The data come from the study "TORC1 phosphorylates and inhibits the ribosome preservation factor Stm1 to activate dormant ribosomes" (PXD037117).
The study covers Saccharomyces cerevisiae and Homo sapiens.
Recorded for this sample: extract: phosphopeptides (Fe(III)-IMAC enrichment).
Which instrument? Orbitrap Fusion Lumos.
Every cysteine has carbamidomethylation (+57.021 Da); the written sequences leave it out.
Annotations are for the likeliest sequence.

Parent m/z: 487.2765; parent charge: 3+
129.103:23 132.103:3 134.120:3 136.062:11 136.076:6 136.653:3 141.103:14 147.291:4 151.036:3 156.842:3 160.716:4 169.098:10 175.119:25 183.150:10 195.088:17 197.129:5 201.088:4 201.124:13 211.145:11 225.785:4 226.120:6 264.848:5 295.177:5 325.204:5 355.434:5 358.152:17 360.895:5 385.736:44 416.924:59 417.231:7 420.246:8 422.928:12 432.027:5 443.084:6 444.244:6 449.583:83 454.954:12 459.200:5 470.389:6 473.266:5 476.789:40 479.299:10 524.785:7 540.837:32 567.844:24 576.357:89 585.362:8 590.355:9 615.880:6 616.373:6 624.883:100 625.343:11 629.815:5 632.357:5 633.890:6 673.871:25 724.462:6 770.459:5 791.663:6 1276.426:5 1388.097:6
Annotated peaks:
m/z 175.12: y1 +R
m/z 770.46: y6
m/z 385.74: y6++
m/z 625.34: y10++
m/z 417.23: y10+++
m/z 673.87: y11++ +P
m/z 449.58: y11+++
m/z 211.15: b2 +IP
m/z 420.25: y7-H3PO4++
m/z 476.79: y8-H3PO4++
m/z 540.84: y9-H3PO4++
m/z 576.36: y10-H3PO4++
m/z 624.88: y11-H3PO4++
m/z 197.13: b4-NH3++
m/z 183.15: a2
m/z 141.10: internal-PA-CO
m/z 169.10: internal-PA
Suggested sequence: IPAKLS[Phospho]PTQLRR
Chance of being right: 0.99
PTMs: phosphorylation on S6
Precursor mass error: +0.3 ppm
Intensity explained: 58%
Cleavages seen: 4 of 11
Neutral mass: 1458.808 Da
Stretches of unproven order: A3-S6, P7-R11